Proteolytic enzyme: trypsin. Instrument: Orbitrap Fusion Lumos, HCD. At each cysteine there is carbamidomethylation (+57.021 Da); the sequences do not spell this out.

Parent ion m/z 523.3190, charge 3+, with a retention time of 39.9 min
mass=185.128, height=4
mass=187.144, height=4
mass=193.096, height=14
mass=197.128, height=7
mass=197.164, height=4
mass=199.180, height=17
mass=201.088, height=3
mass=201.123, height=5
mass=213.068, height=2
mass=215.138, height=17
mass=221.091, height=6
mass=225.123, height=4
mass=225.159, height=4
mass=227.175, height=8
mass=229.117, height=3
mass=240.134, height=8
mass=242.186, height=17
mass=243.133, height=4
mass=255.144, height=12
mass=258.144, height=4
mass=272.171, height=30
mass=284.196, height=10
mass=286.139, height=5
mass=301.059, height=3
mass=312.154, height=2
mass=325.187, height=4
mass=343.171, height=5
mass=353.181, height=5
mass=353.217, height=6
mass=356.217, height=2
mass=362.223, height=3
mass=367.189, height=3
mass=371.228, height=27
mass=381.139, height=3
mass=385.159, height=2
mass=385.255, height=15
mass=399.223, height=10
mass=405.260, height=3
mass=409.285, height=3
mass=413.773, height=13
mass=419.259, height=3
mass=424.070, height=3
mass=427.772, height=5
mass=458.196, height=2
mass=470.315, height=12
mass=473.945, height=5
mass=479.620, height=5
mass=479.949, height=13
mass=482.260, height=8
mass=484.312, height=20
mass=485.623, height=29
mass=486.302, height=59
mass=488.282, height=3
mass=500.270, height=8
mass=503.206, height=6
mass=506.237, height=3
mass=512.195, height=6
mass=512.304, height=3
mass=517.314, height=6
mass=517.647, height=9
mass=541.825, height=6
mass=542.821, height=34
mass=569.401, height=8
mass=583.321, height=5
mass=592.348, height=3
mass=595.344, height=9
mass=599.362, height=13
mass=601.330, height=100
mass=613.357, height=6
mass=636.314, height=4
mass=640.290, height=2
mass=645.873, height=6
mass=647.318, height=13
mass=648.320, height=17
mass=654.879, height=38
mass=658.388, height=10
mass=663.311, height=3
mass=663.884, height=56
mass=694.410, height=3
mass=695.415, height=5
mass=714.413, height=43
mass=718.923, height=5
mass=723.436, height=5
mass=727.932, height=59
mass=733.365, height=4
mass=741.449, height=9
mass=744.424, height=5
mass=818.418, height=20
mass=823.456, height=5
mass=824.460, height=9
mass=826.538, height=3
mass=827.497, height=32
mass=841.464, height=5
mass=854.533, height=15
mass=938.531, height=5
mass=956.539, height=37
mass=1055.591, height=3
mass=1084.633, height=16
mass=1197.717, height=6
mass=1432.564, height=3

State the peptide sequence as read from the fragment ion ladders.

The precursor at m/z 523.3190 with charge 3+ has a neutral mass of 1566.935 Da.

The y-ion series, read from the C-terminus, with a start of 19.018 (water plus a proton):
y2 272.171: +253.153 = a gap that fits P + R (order open)
y3 385.255: +113.084 = L/I
y4 486.302: +101.047 = T
y5 601.330: +115.028 = D
y6 714.413: +113.083 = L/I
y7 827.497: +113.084 = L/I
y8 956.539: +129.042 = E
y9 1084.633: +128.094 = K
y10 1197.717: +113.084 = L/I
From: last y ion; to: whole peptide (MH+); difference: 370.23 = a gap, left open

Take a proton (1.007) as the start and read the b series from the N-terminus:
b2 242.186: +241.179 = a gap that fits K + L/I (order open)
b3 371.228: +129.042 = E
b4 484.312: +113.084 = L/I
b6 741.449: +257.137 = a gap that fits E + K, or R + T (order open)
b7 854.533: +113.084 = L/I

From these steps alone: [gap 241.179]ELKELLDTL[gap 253.153]. Mass does not tell L from I, so L stands for either.

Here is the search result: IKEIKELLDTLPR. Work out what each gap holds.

IK weighs 241.179, for the gap of 241.179.
PR weighs 253.154, for the gap of 253.153.
Whole peptide: calculated 1566.934 Da, measured 1566.935.

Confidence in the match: near certain
Ions assigned: internal TL-CO = 187.14; internal TL-H2O = 197.13; internal LL-CO = 199.18; internal LD-CO = 201.12; internal TL = 215.14; internal EI-H2O = 225.12; b2-NH3 = 225.16; internal LL = 227.18; internal LD = 229.12; internal KE-H2O = 240.13; b2 = 242.19; internal EI = 243.13; y2-NH3 = 255.14; internal KE = 258.14; y2 = 272.17; b3-H2O = 353.22; internal ELL = 356.22; b6-H2O++ = 362.22; b3 = 371.23; y3 = 385.26; b7-NH3++ = 419.26; b7++ = 427.77; b4 = 484.31; y12+++ = 485.62; y4 = 486.30; internal EIKE = 500.27; precursor-H2O+++ = 517.31; precursor-NH3+++ = 517.65; b9++ = 541.83; y9++ = 542.82; y5-H2O = 583.32; b10++ = 592.35; y10++ = 599.36; y5 = 601.33; y11-H2O++ = 654.88; y11++ = 663.88; y6 = 714.41; y12-H2O++ = 718.92; b6-H2O = 723.44; y12++ = 727.93; b6 = 741.45; a7 = 826.54; y7 = 827.50; b7 = 854.53; y8-H2O = 938.53; y8 = 956.54; y9 = 1084.63; y10 = 1197.72